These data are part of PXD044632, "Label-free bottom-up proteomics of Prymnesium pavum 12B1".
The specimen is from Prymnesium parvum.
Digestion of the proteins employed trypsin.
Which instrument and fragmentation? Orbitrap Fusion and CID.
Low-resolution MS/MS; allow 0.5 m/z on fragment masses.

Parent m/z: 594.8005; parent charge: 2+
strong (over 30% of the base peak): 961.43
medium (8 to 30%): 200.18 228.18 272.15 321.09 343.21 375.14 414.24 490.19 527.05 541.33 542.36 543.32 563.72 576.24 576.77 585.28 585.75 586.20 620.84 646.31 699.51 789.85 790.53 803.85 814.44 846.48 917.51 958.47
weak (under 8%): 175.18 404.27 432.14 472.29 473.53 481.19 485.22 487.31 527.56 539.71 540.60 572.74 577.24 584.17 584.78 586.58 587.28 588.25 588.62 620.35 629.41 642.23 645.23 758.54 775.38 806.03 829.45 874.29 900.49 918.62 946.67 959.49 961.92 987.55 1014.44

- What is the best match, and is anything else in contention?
  - NIFDGVEAAPR - 0.99

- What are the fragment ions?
  - y1, 175.18
- a2, 200.18
- b2, 228.18
- y2, 272.15
- y3, 343.21
- b3, 375.14
- y4, 414.24
- b4, 490.19
- y5, 543.32
- precursor-H2O++, 585.75
- b6, 646.31
- y7, 699.51
- b7, 775.38
- y8, 814.44
- b8-NH3, 829.45
- b8, 846.48
- b9-NH3, 900.49
- b9, 917.51
- b9 13C, 918.62
- y9, 961.43
- b10, 1014.44

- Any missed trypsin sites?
  None present.